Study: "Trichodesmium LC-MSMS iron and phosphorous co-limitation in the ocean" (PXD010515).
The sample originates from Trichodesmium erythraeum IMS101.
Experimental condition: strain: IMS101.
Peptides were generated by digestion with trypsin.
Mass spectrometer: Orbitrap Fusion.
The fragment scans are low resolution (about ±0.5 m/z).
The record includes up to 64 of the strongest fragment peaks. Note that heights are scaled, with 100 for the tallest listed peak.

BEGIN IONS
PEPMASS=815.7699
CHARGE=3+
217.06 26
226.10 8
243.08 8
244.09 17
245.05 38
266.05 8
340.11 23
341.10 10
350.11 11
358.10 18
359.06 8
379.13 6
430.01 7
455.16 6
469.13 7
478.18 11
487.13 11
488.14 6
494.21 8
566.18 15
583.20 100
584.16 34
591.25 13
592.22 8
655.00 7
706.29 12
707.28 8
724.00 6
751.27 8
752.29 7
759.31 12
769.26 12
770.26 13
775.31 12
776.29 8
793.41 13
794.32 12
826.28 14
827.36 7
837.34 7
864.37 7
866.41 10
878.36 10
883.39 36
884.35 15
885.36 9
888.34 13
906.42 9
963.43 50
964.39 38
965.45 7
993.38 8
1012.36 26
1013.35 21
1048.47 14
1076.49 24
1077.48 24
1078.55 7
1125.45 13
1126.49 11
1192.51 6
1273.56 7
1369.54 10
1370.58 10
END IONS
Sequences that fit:
  IVHQLDSLGIPFIEGGWPGANPK: 99%
Bond coverage: 16 of 22
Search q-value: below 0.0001
Source protein: Citramalate synthase (Tery_0286, Q119Q8)
Residues: 30-52
Protein's organism: Trichodesmium erythraeum
Measured neutral mass: 2444.288 Da
Stretches of unproven order: I1-H3, P11-F12, P18-A20, P22-K23
Ion assignments:
244.09,y2
358.10,y3
583.20,y6
769.26,y7
826.28,y8
883.39,y9
1012.36,y10
1125.45,y11
1369.54,y13
770.26,y15(2+)
350.11,b3
478.18,b4
591.25,b5
706.29,b6
793.41,b7
906.42,b8
963.43,b9
1076.49,b10
226.10,y2-H2O
340.11,y3-H2O
469.13,y5-NH3
566.18,y6-NH3
751.27,y7-H2O
775.31,b7-H2O
888.34,b8-H2O
878.36,a8
1048.47,y20(2+) or a10
584.16,y6 isotope
827.36,y8 isotope
884.35,y9 isotope
964.39,b9 isotope
1013.35,y10 isotope
1126.49,y11 isotope
1370.58,y13 isotope